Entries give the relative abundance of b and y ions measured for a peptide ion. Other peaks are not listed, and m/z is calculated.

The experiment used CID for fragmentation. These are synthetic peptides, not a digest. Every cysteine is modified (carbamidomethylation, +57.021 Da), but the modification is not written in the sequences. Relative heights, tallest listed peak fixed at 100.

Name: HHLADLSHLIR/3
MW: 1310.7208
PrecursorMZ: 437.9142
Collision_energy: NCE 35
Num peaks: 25
175.119 5 y1
269.677 37 y4++
275.125 29 b2
288.203 17 y2
313.193 17 y5++
344.182 3 b6++
369.735 84 y6++
388.209 13 b3
401.287 33 y3
427.248 10 y7++
456.228 12 b8++
459.246 2 b4
462.767 17 y8++
512.770 10 b9++
519.309 100 y9++
538.346 27 y4
569.312 2 b10++
574.273 45 b5
587.838 73 y10++
625.378 16 y5
687.357 9 b6
738.462 3 y6
774.389 8 b7
853.489 3 y7
924.526 7 y8

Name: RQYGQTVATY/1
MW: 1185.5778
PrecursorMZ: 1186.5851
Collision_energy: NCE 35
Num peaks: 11
448.230 11 b3
505.252 28 b4
554.282 2 y5
633.310 16 b5
682.341 4 y6
734.358 21 b6
739.362 3 y7
833.426 26 b7
904.464 35 b8
1005.511 100 b9
1030.484 5 y9

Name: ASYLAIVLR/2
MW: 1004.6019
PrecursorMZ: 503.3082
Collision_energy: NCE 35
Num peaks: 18
159.076 10 b2
175.119 20 y1
250.681 3 y4++
286.200 2 y5++
288.203 44 y2
322.140 19 b3
342.742 2 y6++
387.271 59 y3
424.274 41 y7++
435.224 50 b4
467.790 24 y8++
500.355 2 y4
571.393 100 y5
619.345 41 b6
684.477 35 y6
718.413 32 b7
831.497 15 b8
847.540 21 y7

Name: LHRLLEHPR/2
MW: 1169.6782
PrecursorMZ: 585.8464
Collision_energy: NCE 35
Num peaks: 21
175.119 11 y1
251.150 15 b2
269.640 6 y4++
272.172 19 y2
381.735 2 b6++
382.724 2 y6++
407.251 8 b3
409.231 66 y3
450.264 6 b7++
460.775 15 y7++
498.791 6 b8++
520.335 19 b4
529.304 8 y8++
538.273 11 y4
633.419 8 b5
651.357 11 y5
762.462 100 b6
764.441 32 y6
899.521 42 b7
920.542 4 y7
996.574 11 b8

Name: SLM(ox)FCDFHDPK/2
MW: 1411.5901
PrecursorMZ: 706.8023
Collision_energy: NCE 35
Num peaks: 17
244.166 34 y2
348.159 2 b3
359.193 2 y3
496.251 3 y4
533.227 2 y8++
585.223 1 b9++
606.744 16 y9++
643.320 6 y5
663.286 6 y10++
758.347 3 y6
770.285 1 b6
917.353 2 b7
918.377 6 y7
1054.412 7 b8
1065.446 8 y8
1169.439 100 b9
1212.481 1 y9

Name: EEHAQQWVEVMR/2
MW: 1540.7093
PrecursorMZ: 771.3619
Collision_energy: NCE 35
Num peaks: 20
306.159 6 y2
396.151 11 b3
405.228 14 y3
467.188 11 b4
534.270 29 y4
595.247 14 b5
633.339 31 y5
642.319 100 y10++
684.306 3 b11++
706.841 26 y11++
723.306 14 b6
819.418 31 y6
909.385 11 b7
947.477 34 y7
1008.453 11 b8
1075.535 43 y8
1137.496 9 b9
1146.572 37 y9
1236.564 6 b10
1367.605 6 b11

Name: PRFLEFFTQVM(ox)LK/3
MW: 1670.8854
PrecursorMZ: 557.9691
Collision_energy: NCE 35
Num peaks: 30
253.654 6 y4++
254.161 10 b2
260.197 15 y2
317.683 2 y5++
322.182 10 b5++
368.207 46 y6++
395.716 23 b6++
401.230 12 b3
407.232 33 y3
441.741 19 y7++
469.250 52 b7++
506.301 100 y4
514.314 44 b4
515.276 37 y8++
519.774 46 b8++
579.797 2 y9++
583.803 52 b9++
633.338 27 b10++
634.359 44 y5
636.339 6 y10++
643.356 37 b5
706.855 21 b11++
709.873 13 y11++
735.407 73 y6
763.397 38 b12++
790.425 40 b6
882.475 15 y7
937.493 19 b7
1029.544 2 y8
1038.541 4 b8

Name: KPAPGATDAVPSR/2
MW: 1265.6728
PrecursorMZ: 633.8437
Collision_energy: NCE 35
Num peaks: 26
226.155 9 b2
262.151 14 y2
297.192 10 b3
359.204 17 y3
394.245 2 b4
437.225 1 y9++
451.266 2 b5
458.272 6 y4
485.751 66 y10++
521.270 27 y11++
522.303 4 b6
529.309 56 y5
546.788 2 b12++
569.796 15 y12++
623.351 3 b7
644.336 5 y6
738.378 31 b8
745.384 10 y7
809.415 2 b9
816.421 6 y8
873.442 11 y9
908.484 15 b10
970.495 100 y10
1041.532 29 y11
1092.568 3 b12
1138.585 15 y12

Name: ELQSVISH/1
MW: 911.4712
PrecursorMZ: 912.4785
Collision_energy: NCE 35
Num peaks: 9
356.193 100 y3
371.193 14 b3
455.261 27 y4
458.225 12 b4
542.293 45 y5
557.293 61 b5
670.352 88 y6
757.409 44 b7
783.436 29 y7

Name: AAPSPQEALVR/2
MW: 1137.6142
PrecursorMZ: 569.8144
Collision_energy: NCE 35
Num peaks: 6
406.735 5 y7++
498.777 100 y9++
534.296 1 y10++
812.462 6 y7
899.495 1 y8
996.547 3 y9

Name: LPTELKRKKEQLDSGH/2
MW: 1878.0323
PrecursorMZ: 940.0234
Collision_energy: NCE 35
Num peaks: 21
312.192 3 b3
441.234 29 b4
457.222 9 y8++
554.318 24 b5
599.320 4 y10++
663.368 7 y11++
682.413 38 b6
719.910 23 y12++
784.431 25 y13++
785.342 2 y7
790.462 1 b13++
833.978 2 b14++
834.955 28 y14++
862.489 5 b15++
883.481 36 y15++
913.437 10 y8
1197.633 100 y10
1325.728 33 y11
1438.812 12 y12
1567.855 4 y13
1668.903 6 y14

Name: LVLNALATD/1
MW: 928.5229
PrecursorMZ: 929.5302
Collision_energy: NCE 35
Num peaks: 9
440.287 8 b4
490.251 4 y5
511.324 43 b5
604.294 10 y6
624.408 82 b6
695.445 71 b7
717.378 31 y7
796.493 100 b8
816.446 4 y8